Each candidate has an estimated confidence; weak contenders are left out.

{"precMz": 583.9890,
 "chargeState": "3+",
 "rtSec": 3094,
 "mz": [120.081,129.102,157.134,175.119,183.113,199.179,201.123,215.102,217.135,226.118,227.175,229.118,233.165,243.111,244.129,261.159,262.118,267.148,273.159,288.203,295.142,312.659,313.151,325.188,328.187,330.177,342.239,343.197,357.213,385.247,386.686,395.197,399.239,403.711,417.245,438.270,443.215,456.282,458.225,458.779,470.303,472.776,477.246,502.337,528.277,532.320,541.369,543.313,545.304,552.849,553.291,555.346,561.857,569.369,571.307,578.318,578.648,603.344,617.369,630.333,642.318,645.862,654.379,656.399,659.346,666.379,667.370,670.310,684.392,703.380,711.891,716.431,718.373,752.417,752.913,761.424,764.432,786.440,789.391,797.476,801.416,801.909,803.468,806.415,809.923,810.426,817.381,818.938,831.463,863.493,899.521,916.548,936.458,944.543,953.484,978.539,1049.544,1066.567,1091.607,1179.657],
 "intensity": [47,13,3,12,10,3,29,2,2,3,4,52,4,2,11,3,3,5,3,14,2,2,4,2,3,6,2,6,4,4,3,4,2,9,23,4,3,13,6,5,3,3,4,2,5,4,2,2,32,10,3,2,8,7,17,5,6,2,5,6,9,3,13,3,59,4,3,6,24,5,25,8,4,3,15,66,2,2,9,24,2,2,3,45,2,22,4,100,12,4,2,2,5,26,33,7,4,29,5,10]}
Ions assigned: y1+ +R at 175.119; y2+ +I at 288.203; y3+ +E at 417.245; y4+ +Q at 545.304; y4++ at 273.159; y5+ +N at 659.346; y5++ at 330.177; y6+ +F at 806.415; y6++ at 403.711; y7+ +F at 953.484; y7++ at 477.246; y8+ +L at 1066.567; y9+ +I at 1179.657; y10++ +K at 654.379; y11++ +D at 711.891; y12++ +V at 761.424; y13++ +D at 818.938; b2+ +ID at 229.118; b3+ +V at 328.187; b4+ +D at 443.215; b5+ +K at 571.307; b6+ +I at 684.392; b7+ +L at 797.476; b7++ at 399.239; b8+ +F at 944.543; b8++ at 472.776; b9+ +F at 1091.607; y4-NH3+ at 528.277; y5-NH3+ at 642.318; y6-NH3+ at 789.391; y6-NH3++ at 395.197; y7-NH3+ at 936.458; y8-NH3+ at 1049.544; y10-NH3++ at 645.862; y11-NH3++ at 703.380; y12-H2O++ at 752.417; y12-NH3++ at 752.913; y13-NH3++ at 810.426; b6-H2O+ at 666.379; a2+ at 201.123; a5+ at 543.313; a6+ at 656.399; a8+ at 916.548; precursor-NH3+++ at 578.318; int. IL-CO at 199.179; int. DV at 215.102; int. IL at 227.175; int. LF-CO at 233.165; int. DK at 244.129; int. LF at 261.159; int. FN at 262.118; int. FF-CO at 267.148; int. FF at 295.142; int. VDK at 343.197; int. DKI at 357.213; int. VDKI at 456.282; int. DVDK at 458.225; int. KILF at 502.337; immonium F at 120.081; precursor-NH3+++ isotope at 578.648
Possible identities: {"IDVDKILFFNQEIR": "99%"}
PTMs: none
Monoisotopic mass: 1748.9461 Da
Explained intensity: 84%
Neutral mass: 1748.945 Da
Order taken from the database: none

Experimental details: Conditions of this sample: run type: standard. Peptide fragmentation: HCD. Origin: chemical peptide synthesis.